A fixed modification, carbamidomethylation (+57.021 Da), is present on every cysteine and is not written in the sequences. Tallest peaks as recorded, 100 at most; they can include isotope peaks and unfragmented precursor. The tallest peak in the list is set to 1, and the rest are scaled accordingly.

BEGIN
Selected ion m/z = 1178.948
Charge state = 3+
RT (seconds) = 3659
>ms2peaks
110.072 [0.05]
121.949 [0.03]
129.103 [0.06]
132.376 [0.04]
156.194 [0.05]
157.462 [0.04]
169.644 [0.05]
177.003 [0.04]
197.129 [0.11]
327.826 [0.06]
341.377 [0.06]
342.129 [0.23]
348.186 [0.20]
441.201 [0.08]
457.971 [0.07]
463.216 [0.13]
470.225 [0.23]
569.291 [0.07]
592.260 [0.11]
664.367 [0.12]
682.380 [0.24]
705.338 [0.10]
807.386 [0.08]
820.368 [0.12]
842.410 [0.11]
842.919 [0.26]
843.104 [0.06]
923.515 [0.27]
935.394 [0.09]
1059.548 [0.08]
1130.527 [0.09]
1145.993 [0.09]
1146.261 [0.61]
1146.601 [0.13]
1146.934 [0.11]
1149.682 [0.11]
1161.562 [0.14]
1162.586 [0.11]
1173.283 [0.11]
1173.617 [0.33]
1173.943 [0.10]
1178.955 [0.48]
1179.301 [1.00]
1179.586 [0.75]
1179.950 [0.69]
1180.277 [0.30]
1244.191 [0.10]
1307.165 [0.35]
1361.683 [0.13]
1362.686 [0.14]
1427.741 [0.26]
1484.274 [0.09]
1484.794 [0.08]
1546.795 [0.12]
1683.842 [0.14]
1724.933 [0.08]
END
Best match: VPEDKLQIIIEVTEMLHNASLLIDDIEDNSK
P(correct): 99%
Mods: none
Theoretical neutral mass: 3533.8175 Da
Share of listed intensity explained: 37%
Cleavages seen: 16 of 30
Protein match: Geranylgeranyl pyrophosphate synthase (GGPS1, O95749)
Position in protein: 41-71
Taxon: Homo sapiens
Neutral mass: 3533.822 Da
Peak labels:
1173.62 prec-17^3 isotope
923.52 b8
682.38 b6
342.13 internal PED
470.23 internal PEDK
348.19 y3
1362.69 y12 isotope
1683.84 y15
1161.56 y10
1361.68 y12
463.22 y4
820.37 y7
664.37 b6-18
592.26 y5
1173.28 prec-17^3
842.41 y15^2
1149.68 b10
197.13 b2
1173.94 prec-17^3 2nd isotope
705.34 y6
1244.19 b22^2
935.39 y8
441.20 b4
569.29 b5
129.10 y1-18
110.07 imm(H)

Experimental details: Sample from Homo sapiens. Enzymatic digestion was performed using trypsin. Fragmentation was carried out by HCD.